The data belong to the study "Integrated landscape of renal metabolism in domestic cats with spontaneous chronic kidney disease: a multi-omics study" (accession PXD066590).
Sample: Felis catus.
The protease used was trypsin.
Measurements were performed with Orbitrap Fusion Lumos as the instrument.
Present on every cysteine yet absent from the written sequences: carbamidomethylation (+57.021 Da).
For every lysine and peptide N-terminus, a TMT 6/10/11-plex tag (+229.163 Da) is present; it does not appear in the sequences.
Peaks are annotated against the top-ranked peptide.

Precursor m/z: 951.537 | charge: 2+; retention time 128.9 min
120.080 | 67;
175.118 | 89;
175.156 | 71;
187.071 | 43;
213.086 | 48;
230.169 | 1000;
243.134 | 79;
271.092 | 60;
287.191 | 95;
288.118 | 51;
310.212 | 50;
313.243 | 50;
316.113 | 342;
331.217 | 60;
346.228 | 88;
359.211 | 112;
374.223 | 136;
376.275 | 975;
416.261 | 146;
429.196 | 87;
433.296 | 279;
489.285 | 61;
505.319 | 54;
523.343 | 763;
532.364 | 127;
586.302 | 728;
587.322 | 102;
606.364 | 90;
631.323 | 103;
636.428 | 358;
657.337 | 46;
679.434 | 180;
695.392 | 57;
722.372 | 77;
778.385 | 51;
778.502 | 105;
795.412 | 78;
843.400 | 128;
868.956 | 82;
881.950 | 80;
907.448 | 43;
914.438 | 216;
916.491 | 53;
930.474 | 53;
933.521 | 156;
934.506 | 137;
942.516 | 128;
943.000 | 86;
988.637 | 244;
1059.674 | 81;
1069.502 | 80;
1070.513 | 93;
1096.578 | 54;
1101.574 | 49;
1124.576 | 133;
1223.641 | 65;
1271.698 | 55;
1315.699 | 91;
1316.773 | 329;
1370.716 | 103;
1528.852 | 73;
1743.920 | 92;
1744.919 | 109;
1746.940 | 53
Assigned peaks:
| m/z | ion |
|---|---|
| 376.275 | y1 |
| 433.296 | y2 |
| 532.364 | y3 |
| 679.434 | y4 |
| 778.502 | y5 |
| 988.637 | y7 |
| 1059.674 | y8 |
| 1316.773 | y11 |
| 1528.852 | y13 |
| 287.191 | b1 |
| 374.223 | b2 |
| 586.302 | b4 |
| 657.337 | b5 |
| 843.400 | b7 |
| 914.438 | b8 |
| 1124.576 | b10 |
| 1223.641 | b11 |
| 1370.716 | b12 |
| 346.228 | a2 |
| 1096.578 | a10 |
| 187.071 | int N[Deamidated]A |
| 213.086 | int PN[Deamidated] |
| 310.212 | int PLV |
| 120.080 | immonium F |
| 230.169 | tag ion |
Call: GSPN[Deamidated]AGEAPLVFVGK
ID confidence: very strong, 98%
Molecular formula: C81[13C]8H142N18[15N]2O25 | Share of listed intensity explained: 55% | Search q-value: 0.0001 | From protein: Cytosol aminopeptidase (LAP3, A0ABI7ZES9) | Observed mass: 1901.059 Da | Residues the ladder does not order: P3-N4, G6-E7, P9-L10